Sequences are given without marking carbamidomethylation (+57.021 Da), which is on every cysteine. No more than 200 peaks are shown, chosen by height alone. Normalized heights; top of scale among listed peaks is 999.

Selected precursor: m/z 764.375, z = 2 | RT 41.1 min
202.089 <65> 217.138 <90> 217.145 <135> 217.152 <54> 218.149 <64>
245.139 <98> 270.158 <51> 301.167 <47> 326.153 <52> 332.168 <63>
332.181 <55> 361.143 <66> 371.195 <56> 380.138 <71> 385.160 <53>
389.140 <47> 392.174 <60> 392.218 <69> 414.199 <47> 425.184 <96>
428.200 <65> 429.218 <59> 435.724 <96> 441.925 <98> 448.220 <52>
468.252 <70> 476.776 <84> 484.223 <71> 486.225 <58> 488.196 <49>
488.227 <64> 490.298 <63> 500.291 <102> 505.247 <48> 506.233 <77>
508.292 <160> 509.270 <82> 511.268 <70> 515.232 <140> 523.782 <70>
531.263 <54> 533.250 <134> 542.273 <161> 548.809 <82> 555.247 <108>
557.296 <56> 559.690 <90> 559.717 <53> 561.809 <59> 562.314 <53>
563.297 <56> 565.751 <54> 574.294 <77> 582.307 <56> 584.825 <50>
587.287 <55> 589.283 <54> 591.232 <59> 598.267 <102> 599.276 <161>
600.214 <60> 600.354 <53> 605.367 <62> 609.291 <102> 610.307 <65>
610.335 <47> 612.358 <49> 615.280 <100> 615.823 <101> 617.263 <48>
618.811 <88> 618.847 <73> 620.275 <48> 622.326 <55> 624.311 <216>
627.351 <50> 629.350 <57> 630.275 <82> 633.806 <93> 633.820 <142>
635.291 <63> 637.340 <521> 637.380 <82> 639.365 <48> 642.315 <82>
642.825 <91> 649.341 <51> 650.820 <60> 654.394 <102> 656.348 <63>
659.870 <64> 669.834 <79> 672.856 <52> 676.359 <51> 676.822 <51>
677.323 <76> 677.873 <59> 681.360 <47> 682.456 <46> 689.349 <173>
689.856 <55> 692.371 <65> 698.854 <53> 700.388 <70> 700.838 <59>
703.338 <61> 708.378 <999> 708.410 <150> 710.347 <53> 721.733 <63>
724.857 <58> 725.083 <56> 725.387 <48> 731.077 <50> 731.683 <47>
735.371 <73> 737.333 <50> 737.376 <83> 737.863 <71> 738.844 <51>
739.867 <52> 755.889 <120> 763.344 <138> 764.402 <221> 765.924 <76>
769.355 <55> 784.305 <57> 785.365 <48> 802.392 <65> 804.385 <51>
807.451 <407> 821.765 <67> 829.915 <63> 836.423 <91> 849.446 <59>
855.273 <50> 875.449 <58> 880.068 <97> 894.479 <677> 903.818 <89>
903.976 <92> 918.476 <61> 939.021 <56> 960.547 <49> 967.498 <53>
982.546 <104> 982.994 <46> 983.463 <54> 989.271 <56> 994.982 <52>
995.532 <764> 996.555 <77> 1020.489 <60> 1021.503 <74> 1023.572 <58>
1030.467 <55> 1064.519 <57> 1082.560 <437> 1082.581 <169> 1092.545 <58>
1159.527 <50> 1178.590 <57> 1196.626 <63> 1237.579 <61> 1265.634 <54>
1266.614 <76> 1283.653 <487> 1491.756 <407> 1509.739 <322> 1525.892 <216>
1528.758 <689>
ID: MISNSTSVAEVFSR
Probability: 99%
PTMs: none
Intensity explained: 32%
Bonds covered: 11 of 13
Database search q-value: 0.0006
Neutral mass: 1526.735 Da
Cleavage: one end was not made by the enzyme
Peak annotations:
a2	217.138
b2	245.139
b3	332.168
b4-18	428.200
y4	508.292
b5-18	515.232
b5	533.250
b6-17	617.263
y12-17^2+	633.806
y5	637.340
y12^2+	642.315
y13^2+	698.854
y6	708.378
b8-18	802.392
y7	807.451
y8	894.479
y9	995.532
b10	1020.489
y10	1082.560
y11-18	1178.590
y11	1196.626
y12-18	1265.634
b12	1266.614
y12	1283.653

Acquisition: This one is from Arabidopsis thaliana. Recorded for this sample: material: seedlings; time: 10 days; extract: anti-GFP immunoprecipitation. Digested with trypsin. Fragmentation was carried out by CID, with timsTOF Pro as the instrument.